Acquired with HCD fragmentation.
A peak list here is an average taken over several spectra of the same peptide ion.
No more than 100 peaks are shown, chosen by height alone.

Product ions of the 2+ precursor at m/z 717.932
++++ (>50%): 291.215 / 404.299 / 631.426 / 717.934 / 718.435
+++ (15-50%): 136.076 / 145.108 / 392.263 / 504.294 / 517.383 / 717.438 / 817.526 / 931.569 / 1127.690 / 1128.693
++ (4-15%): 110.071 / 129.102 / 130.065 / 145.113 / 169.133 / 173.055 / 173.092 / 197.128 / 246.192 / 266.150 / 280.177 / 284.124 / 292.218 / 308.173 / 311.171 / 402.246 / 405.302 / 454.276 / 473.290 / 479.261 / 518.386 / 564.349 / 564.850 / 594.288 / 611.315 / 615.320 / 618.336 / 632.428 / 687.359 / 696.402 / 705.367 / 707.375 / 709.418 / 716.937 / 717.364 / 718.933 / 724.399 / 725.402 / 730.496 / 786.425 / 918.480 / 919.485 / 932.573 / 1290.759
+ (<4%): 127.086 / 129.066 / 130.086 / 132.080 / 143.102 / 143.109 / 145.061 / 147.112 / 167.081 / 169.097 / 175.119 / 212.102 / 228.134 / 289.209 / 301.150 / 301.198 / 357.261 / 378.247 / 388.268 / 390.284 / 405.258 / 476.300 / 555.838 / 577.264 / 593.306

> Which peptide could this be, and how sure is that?
(itraq4)-YPVNSVNILK(itraq4)
ID confidence: 99%

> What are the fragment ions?
136.076 Imm-Y, 145.108 tag ion, 169.133 internal PV-CO, 197.128 internal PV, 228.134 internal NI, 280.177 a1, 291.215 y1, 292.218 y1 iso1, 301.150 internal VNS, 308.173 b1, 311.171 internal PVN, 404.299 y2, 405.302 y2 iso1, 476.300 a3, 504.294 b3, 517.383 y3, 518.386 y3 iso1, 555.838 y9-NH3++, 564.349 y9++, 564.850 y9++ iso1, 611.315 internal PVNSVN, 618.336 b4, 631.426 y4, 632.428 y4 iso1, 687.359 b5-H2O, 705.367 b5, 709.418 prec-NH3++, 717.934 prec++, 718.435 prec++ iso1, 718.933 prec++ iso2, 730.496 y5, 786.425 b6-H2O, 817.526 y6, 918.480 b7, 919.485 b7 iso1, 931.569 y7, 932.573 y7 iso1, 1127.690 y9, 1128.693 y9 iso1

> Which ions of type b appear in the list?
b1, b3, b4, b5 and b7.

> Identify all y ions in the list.
y1, y2, y3, y4, y5, y6, y7 and y9.

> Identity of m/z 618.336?
That peak, m/z 618.336, is b4: the first 4 residues (YPVN), charge 1+.